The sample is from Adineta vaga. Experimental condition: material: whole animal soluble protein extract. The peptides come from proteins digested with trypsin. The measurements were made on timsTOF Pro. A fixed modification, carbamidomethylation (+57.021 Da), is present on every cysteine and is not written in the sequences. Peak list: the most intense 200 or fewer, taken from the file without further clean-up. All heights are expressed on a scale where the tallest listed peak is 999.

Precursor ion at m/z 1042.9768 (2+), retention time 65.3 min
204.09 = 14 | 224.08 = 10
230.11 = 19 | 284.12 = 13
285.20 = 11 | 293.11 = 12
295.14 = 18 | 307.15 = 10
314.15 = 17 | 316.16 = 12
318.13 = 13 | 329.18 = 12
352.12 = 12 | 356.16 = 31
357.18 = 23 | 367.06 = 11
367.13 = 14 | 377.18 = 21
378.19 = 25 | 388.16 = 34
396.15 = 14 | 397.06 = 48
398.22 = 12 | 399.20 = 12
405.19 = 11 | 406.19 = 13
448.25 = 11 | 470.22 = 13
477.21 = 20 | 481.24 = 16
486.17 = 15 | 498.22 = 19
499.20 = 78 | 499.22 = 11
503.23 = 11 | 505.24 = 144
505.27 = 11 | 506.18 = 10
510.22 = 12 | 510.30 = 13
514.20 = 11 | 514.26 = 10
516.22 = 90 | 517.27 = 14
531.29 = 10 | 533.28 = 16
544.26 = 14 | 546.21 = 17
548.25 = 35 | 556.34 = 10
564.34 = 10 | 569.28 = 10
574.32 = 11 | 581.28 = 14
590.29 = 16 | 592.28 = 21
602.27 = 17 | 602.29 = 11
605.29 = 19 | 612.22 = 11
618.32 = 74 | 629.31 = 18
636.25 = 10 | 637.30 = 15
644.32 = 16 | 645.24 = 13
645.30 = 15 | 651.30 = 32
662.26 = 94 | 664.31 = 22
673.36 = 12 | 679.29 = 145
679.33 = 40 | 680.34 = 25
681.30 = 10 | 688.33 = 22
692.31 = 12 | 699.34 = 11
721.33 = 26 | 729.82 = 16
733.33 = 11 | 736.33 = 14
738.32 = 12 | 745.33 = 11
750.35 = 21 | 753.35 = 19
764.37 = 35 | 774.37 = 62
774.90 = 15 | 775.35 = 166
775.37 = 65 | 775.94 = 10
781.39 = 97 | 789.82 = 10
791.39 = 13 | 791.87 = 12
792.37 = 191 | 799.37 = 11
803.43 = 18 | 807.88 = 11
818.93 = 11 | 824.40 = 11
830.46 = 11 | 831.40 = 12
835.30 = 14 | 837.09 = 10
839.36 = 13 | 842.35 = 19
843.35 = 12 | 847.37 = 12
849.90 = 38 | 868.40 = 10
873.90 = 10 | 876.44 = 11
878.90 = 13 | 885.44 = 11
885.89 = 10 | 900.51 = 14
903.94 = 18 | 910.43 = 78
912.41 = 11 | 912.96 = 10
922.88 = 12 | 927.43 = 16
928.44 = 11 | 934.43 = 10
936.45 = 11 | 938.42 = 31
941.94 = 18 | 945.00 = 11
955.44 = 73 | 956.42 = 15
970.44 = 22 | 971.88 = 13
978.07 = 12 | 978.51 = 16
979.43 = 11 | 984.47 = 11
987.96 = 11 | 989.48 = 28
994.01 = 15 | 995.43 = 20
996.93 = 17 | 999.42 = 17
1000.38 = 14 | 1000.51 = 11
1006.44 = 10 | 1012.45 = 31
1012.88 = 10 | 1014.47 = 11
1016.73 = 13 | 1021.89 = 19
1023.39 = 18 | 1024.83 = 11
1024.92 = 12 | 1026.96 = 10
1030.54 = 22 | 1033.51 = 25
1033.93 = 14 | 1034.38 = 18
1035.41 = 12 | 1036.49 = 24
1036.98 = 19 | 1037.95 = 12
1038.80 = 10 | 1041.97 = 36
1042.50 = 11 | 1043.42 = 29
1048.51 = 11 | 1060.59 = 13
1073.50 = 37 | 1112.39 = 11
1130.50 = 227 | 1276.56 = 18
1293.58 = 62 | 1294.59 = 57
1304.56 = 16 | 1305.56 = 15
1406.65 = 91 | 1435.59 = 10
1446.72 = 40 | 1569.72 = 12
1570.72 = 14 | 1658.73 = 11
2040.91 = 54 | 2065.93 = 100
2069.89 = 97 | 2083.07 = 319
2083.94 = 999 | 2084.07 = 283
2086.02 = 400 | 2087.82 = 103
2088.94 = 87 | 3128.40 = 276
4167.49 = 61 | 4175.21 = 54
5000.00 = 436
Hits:
  MANAQYIYGYEYLGASDR (prob. 99%)
PTMs: none
Chemical formula: C93H133N23O30S
Theoretical neutral mass: 2083.9309 Da
Explained intensity: 28%
Backbone bonds with an ion: 12 of 17
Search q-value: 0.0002
Neutral mass: 2083.939 Da
Peaks accounted for: {"377.18": "y3", "505.24": "y5", "618.32": "y6", "781.39": "y7", "910.43": "y8", "1073.50": "y9", "1130.50": "y10", "1293.58": "y11", "1406.65": "y12", "1569.72": "y13", "941.94": "y16++", "388.16": "b4", "516.22": "b5", "679.29": "b6", "792.37": "b7", "955.44": "b8", "1012.45": "b9", "1304.56": "b11", "1276.56": "y11-NH3", "498.22": "b5-H2O", "499.20": "b5-NH3", "662.26": "b6-NH3", "774.37": "b7-H2O", "775.35": "b7-NH3", "938.42": "b8-NH3", "995.43": "b9-NH3", "764.37": "a7", "927.43": "a8", "314.15": "internal NAQ", "329.18": "internal LGAS", "477.21": "internal NAQY", "499.22": "b5-H2O 13C", "928.44": "a8 13C", "1294.59": "y11 13C", "1305.56": "b11 13C", "1570.72": "y13 13C"}